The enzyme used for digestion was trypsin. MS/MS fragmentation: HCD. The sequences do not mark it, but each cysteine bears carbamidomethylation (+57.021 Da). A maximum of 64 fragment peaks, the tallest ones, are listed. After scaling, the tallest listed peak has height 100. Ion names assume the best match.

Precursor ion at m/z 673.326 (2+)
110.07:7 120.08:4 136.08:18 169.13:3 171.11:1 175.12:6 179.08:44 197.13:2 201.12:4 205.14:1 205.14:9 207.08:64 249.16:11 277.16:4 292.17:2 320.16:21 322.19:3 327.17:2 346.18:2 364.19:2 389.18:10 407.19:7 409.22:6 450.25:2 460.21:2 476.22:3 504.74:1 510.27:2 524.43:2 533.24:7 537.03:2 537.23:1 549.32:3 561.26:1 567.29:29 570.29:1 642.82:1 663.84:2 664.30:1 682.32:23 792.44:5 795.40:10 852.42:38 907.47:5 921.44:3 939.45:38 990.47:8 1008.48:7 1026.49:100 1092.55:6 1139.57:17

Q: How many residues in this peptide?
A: Length: 12 residues.

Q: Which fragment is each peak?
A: 175.12 = y1; 322.19 = y2; 409.22 = y3; 510.27 = y4; 567.29 = y5; 682.32 = y6; 795.40 = y7; 852.42 = y8; 939.45 = y9; 1026.49 = y10; 1139.57 = y11; 570.29 = y11^2+; 207.08 = b1; 320.16 = b2; 407.19 = b3; 921.44 = y9-H2O; 1008.48 = y10-H2O; 504.74 = y10-H2O^2+; 389.18 = b3-H2O; 476.22 = b4-H2O; 533.24 = b5-H2O; 179.08 = a1; 292.17 = a2; 171.11 = internal-GL; 201.12 = internal-IS; 120.08 = imm. F; 136.08 = imm. Y

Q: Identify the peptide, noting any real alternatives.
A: (carb)-YISSGLDGTSFR - 99%

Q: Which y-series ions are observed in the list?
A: y1, y2, y3, y4, y5, y6, y7, y8, y9, y10 and y11.

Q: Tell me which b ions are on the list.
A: b1, b2 and b3.

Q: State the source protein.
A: E3 ubiquitin-protein ligase Arkadia (RNF111, Q6ZNA4), residues 862 to 873.